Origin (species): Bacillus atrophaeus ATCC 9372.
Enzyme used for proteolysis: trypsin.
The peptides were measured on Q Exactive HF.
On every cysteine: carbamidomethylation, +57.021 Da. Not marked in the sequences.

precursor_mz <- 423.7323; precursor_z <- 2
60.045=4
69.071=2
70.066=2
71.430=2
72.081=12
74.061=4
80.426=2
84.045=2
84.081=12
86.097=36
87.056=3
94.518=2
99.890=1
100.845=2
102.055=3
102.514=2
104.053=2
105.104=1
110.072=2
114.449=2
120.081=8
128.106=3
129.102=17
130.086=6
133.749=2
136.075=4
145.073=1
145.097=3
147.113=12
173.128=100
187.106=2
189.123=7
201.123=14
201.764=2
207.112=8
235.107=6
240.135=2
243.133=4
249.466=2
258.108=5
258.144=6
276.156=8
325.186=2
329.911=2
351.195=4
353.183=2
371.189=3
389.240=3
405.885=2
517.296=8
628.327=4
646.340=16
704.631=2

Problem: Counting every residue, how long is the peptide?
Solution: 8 amino acid residues.

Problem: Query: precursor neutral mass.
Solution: The m/z less the proton mass (1.00728), all multiplied by 2, is 845.450 Da.

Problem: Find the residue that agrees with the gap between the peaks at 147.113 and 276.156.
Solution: The two peaks differ by 129.043; this matches glutamate (E), residue mass 129.043.

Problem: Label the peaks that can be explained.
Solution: [(60.045, "a1"), (84.045, "E-H2O immonium"), (84.081, "K-NH3 immonium"), (86.097, "L/I immonium"), (102.055, "E immonium"), (129.102, "y1-H2O"), (130.086, "y1-NH3"), (147.113, "y1"), (173.128, "a2"), (201.123, "b2"), (243.133, "internal-IE"), (258.108, "internal-EGA"), (258.144, "y2-H2O"), (276.156, "y2"), (389.240, "y3"), (517.296, "y5"), (628.327, "y6-H2O"), (646.340, "y6")]

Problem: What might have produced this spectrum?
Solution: SIEGALEK
Est. probability: 0.99

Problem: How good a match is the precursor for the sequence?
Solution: +0.7 ppm, based on a calculated m/z of 423.7320.

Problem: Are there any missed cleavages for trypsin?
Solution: No site was missed.